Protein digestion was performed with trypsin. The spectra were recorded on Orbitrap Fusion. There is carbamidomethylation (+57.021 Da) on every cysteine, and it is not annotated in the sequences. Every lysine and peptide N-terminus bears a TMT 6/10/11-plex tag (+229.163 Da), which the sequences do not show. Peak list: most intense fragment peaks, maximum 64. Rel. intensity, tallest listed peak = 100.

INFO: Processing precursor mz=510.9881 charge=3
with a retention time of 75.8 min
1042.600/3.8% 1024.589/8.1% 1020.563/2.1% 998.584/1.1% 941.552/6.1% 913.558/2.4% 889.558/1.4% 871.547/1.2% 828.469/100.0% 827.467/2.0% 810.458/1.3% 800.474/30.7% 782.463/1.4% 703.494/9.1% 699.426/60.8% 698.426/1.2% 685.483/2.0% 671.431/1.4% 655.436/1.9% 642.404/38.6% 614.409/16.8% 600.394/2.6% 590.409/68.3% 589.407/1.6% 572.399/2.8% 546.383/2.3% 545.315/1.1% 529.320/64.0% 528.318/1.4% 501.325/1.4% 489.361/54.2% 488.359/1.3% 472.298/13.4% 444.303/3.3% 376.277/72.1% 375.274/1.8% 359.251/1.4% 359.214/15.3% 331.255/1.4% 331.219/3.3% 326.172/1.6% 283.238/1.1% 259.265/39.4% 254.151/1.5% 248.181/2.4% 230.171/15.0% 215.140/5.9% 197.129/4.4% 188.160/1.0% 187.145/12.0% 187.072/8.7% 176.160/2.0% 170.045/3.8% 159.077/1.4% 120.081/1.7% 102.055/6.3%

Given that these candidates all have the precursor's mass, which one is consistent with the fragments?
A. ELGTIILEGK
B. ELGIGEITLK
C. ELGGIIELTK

Chosen: B (ELGIGEITLK). Compare the matched b and y ions: 4 for A, 13 for B and 7 for C.

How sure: 0.99
Explained peaks: 828.469 b6, 376.277 y1, 590.409 y3, 529.320 b3, 699.426 b5, 489.361 y2, 642.404 b4, 800.474 a6, 614.409 a4, 359.214 b1, 230.171 intact tag, 472.298 b2, 187.145 internal IT-CO, 703.494 y4, 187.072 internal GE, 1024.589 b8-H2O, 102.055 Imm-E, 941.552 b7, 215.140 internal IT, 197.129 internal IT-H2O, 1042.600 b8, 444.303 a2, 331.219 a1, 572.399 y3-H2O, 913.558 a7, 685.483 y4-H2O, 159.077 internal GE-CO, 889.558 y6, 359.251 y1-NH3, 501.325 a3, 671.431 a5, 810.458 b6-H2O, 871.547 y6-H2O